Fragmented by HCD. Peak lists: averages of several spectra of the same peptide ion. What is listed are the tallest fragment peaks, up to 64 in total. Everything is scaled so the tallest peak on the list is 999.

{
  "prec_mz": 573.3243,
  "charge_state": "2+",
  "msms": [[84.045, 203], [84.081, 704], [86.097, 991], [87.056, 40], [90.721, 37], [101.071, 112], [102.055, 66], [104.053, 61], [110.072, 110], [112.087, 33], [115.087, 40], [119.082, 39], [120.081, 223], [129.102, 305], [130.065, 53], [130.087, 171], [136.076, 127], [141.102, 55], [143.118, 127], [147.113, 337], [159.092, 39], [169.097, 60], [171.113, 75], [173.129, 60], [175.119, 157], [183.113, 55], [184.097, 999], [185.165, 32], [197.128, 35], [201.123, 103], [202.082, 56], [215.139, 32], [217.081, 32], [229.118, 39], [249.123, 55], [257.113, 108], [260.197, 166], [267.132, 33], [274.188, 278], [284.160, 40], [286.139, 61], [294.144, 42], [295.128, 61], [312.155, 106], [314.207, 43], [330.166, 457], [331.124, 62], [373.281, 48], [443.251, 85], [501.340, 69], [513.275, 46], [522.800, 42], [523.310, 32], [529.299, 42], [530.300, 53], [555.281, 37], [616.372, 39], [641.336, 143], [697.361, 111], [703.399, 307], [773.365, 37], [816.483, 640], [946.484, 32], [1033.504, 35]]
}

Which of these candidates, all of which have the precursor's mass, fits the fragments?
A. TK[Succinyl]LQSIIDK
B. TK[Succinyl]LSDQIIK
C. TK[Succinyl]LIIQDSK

B

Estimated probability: 0.99
Peak assignments: 86.097 immonium L/I; 84.081 immonium K-NH3; 816.483 y(7); 330.166 b(2); 147.113 y(1); 703.399 y(6); 129.102 y(1)-H2O; 84.045 immonium Q-NH3; 130.087 y(1)-NH3; 260.197 y(2); 101.071 immonium Q; 312.155 b(2)-H2O; 201.123 int(LS); 443.251 b(3); 501.340 y(4); 331.124 int(SDQ); 173.129 int(LS-CO); 183.113 int(LS-H2O); 373.281 y(3); 522.800 y(8)^2; 616.372 y(5); 773.365 b(6); 523.310 y(8)^2 iso1